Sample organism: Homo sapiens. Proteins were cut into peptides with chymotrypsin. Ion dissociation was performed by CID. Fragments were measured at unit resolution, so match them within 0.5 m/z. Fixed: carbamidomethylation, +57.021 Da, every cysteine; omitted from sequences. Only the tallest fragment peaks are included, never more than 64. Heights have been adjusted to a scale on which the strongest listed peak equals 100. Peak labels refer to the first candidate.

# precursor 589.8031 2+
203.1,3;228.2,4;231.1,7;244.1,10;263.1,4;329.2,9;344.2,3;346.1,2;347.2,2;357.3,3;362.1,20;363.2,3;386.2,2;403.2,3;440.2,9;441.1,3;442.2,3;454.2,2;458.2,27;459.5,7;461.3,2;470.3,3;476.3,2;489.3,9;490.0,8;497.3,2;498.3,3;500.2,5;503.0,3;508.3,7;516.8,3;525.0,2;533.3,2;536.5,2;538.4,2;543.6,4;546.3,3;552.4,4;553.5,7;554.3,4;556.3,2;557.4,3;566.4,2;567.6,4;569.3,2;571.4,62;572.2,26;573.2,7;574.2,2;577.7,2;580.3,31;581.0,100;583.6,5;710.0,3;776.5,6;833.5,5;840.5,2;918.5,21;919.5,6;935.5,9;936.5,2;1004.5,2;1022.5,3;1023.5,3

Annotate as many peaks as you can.
y_3 at 244.1, y_4 at 357.3, y_5 at 454.2, y_8 at 776.5, y_9 at 833.5, y_10^2+ at 497.3, b_3 at 346.1, b_4 at 403.2, b_5 at 500.2, b_9 at 935.5, b_3-NH3 at 329.2, b_4-NH3 at 386.2, b_9-NH3 at 918.5, a_10 at 1004.5, parent-H2O^2+ at 581.0, b_9-NH3 isotope at 919.5, b_9 isotope at 936.5

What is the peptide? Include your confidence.
QGCGPPKPLPAG (very strong)